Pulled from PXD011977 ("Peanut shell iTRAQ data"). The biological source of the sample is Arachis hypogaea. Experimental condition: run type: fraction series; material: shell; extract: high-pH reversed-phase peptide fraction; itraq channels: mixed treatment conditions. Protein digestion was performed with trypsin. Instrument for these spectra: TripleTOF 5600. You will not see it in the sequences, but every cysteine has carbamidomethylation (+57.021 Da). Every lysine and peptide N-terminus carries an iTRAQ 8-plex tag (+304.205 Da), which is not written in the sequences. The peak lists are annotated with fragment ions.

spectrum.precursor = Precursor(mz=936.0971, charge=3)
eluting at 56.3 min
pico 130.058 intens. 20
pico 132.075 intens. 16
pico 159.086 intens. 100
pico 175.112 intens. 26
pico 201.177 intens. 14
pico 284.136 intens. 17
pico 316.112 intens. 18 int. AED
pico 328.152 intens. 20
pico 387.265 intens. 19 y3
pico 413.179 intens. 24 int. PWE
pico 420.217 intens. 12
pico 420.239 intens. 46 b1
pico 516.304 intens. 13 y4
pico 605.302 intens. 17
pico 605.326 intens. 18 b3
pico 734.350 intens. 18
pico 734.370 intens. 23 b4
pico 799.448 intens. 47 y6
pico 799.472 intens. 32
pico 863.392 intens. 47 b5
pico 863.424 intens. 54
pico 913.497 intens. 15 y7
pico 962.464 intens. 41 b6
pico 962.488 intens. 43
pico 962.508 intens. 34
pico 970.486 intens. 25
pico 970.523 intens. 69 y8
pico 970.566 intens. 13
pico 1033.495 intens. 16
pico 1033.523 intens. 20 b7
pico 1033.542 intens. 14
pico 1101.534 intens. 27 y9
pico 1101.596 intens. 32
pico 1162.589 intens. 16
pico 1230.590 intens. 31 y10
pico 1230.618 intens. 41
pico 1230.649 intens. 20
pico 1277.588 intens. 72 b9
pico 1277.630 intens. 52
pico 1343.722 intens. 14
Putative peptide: DGQEEVAEDWLEMGNPWEIVR
Reliability: very strong
PTMs: only the fixed ones
Formula: C116[13C]7H184N31[15N]O41S
Calculated monoisotopic mass: 2805.3223 Da
Precursor mass error: -18.8 ppm
Intensity explained: 44%
Backbone bonds with an ion: 14 of 20
Measured neutral mass: 2805.269 Da
Order not fixed by the main ion series: G2-Q3, E8-D9, W10-L11, P16-W17, I19-R21